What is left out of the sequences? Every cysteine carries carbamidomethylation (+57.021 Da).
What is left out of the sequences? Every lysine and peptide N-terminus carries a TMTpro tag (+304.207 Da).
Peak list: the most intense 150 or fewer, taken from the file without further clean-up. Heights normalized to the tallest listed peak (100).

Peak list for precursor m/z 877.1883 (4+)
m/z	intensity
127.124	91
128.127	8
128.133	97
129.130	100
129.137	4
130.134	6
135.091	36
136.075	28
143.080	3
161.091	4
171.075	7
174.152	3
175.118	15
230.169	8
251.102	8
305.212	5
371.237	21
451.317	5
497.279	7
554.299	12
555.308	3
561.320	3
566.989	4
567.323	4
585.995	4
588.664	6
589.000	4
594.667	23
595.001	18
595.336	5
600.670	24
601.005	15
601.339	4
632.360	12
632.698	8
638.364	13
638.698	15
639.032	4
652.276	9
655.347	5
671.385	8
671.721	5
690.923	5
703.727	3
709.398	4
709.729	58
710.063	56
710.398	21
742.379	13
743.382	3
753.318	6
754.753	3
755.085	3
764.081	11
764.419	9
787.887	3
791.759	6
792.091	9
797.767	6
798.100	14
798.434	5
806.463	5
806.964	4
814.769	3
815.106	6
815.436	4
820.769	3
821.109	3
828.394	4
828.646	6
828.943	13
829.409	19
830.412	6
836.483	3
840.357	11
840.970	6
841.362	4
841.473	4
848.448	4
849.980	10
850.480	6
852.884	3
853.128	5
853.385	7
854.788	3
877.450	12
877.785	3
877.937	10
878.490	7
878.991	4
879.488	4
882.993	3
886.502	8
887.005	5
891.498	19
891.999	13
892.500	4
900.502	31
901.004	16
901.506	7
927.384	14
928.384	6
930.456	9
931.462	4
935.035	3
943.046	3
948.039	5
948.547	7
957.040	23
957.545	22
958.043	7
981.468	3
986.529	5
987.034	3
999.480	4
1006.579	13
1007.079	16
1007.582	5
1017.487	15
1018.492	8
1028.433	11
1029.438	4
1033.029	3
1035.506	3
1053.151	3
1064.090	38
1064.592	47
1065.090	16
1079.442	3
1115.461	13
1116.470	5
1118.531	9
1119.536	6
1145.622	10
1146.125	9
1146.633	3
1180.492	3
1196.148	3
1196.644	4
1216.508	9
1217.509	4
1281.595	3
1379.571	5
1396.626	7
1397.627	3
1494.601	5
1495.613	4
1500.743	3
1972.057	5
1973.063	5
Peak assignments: tag reporter at 127.124; tag reporter at 128.127; tag reporter at 128.133; tag reporter at 129.130; tag reporter at 129.137; tag reporter at 130.134; immonium Y at 136.075; y1 at 175.118; cleaved tag at 305.212; y3 at 371.237; y5-H3PO4 at 497.279; y6-H3PO4 at 554.299; b11^3 at 566.989; b11^3 M+1 at 567.323; b12^3 at 600.670; b12^3 M+1 at 601.005; b12^3 M+2 at 601.339; b13^3 at 638.364; b13^3 M+1 at 638.698; b13^3 M+2 at 639.032; y6 at 652.276; y7-H3PO4 at 655.347; b14^3 at 671.385; b14^3 M+1 at 671.721; b7^2 at 690.923; b15^3 at 709.729; b15^3 M+1 at 710.063; b15^3 M+2 at 710.398; y8-H3PO4 at 742.379; y8-H3PO4 M+1 at 743.382; y7 at 753.318; b16^3 at 764.081; b16^3 M+1 at 764.419; b17^3 at 797.767; b17^3 M+1 at 798.100; b17^3 M+2 at 798.434; b10^2 at 806.463; b10^2 M+1 at 806.964; y9-H3PO4 at 829.409; y9-H3PO4 M+1 at 830.412; y8 at 840.357; b11-H2O^2 at 840.970; y8 M+1 at 841.362; b11-H2O^2 M+1 at 841.473; b11^2 at 849.980; b11^2 M+1 at 850.480; b12-H2O^2 at 891.498; b12-H2O^2 M+1 at 891.999; b12-H2O^2 M+2 at 892.500; b12^2 at 900.502; b12^2 M+1 at 901.004; b12^2 M+2 at 901.506; y9 at 927.384; y9 M+1 at 928.384; y10-H3PO4 at 930.456; y10-H3PO4 M+1 at 931.462; b13-H2O^2 at 948.039; b13-H2O^2 M+1 at 948.547; b13^2 at 957.040; b13^2 M+1 at 957.545; b13^2 M+2 at 958.043; b14^2 at 1006.579; b14^2 M+1 at 1007.079; b14^2 M+2 at 1007.582; y11-H3PO4 at 1017.487; y11-H3PO4 M+1 at 1018.492; y10 at 1028.433; y10 M+1 at 1029.438; b15^2 at 1064.090; b15^2 M+1 at 1064.592; b15^2 M+2 at 1065.090; y11 at 1115.461; y11 M+1 at 1116.470; y12-H3PO4 at 1118.531; y12-H3PO4 M+1 at 1119.536; b16^2 at 1145.622; b16^2 M+1 at 1146.125; b16^2 M+2 at 1146.633; b17^2 at 1196.148; b17^2 M+1 at 1196.644; y12 at 1216.508; y12 M+1 at 1217.509; y13-H3PO4 at 1281.595; y13 at 1379.571; y14-H3PO4 at 1396.626; y14-H3PO4 M+1 at 1397.627; y14 at 1494.601; y14 M+1 at 1495.613
Matches: {"RKVTGTEGSSSTLVDYTSTSSTGGS(ph)PVR": "confident, 99%"}
Modified residues: phosphorylation on S25
Calculated mass: 3504.7594 Da
Intensity explained: 77%
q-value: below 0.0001
Precursor neutral mass: 3504.724 Da
Residues whose order the peaks leave open: R1-E7, G8-S10, G23-S25, P26-V27

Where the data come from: The study covers Homo sapiens and Bos taurus. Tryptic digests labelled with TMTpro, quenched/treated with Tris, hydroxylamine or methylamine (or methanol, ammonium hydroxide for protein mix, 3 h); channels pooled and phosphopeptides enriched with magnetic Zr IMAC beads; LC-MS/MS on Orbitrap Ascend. Conditions of this sample: strain: Expi293; material: cell line tryptic peptides; treatment: pooled quench conditions; extract: phosphopeptide enriched (Zr IMAC); pooled channels: Tris, hydroxylamine, methylamine quench. Digestion was done with trypsin. Mass spectrometer: Orbitrap Ascend. Fragmentation method: HCD.